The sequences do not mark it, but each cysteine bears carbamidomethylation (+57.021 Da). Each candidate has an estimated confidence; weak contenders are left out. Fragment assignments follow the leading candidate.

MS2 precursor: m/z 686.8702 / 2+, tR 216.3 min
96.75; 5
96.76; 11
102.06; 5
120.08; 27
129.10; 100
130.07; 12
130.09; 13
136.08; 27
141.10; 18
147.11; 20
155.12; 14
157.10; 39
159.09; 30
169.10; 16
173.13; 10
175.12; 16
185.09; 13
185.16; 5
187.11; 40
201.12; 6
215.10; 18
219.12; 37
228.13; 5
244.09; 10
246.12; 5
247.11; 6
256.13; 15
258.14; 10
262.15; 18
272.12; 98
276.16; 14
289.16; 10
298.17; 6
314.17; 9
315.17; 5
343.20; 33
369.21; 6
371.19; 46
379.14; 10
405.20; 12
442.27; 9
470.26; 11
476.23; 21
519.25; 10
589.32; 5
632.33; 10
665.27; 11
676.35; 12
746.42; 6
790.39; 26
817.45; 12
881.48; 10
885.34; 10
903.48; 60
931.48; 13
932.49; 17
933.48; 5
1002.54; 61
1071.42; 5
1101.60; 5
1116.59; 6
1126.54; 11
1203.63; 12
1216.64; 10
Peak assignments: 147.11 (y1 +K), 276.16 (y2 +E), 405.20 (y3 +E), 476.23 (y4 +A), 589.32 (y5 +L), 676.35 (y6 +S), 790.39 (y7 +N), 903.48 (y8 +L), 1002.54 (y9 +V), 1101.60 (y10 +V), 1216.64 (y11 +D), 157.10 (b2 +GV), 272.12 (b3 +D), 371.19 (b4 +V), 470.26 (b5 +V), 130.09 (y1-NH3), 258.14 (y2-H2O), 129.10 (a2), 343.20 (a4), 442.27 (a5), 173.13 (int(SL-CO)), 187.11 (int(VD-CO)), 201.12 (int(SL)), 215.10 (int(VD)), 228.13 (int(LN)), 314.17 (int(VDV)), 315.17 (int(LNS)), 102.06 (imm(E))
ID: GVDVVLNSLAEEK - 0.99
Calculated mass: 1371.7246 Da
Precursor mass error: +0.9 ppm
Matched intensity: 61%
Backbone bonds with an ion: 11 of 12
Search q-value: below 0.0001
Observed mass: 1371.726 Da
Order taken from the database: G1-V2

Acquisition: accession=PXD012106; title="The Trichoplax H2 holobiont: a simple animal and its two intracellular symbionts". The biological source of the sample is Trichoplax sp. H2. Recorded for this sample: material: whole animals. enzyme=trypsin. MS2 spectra: HCD, acquired on Q Exactive.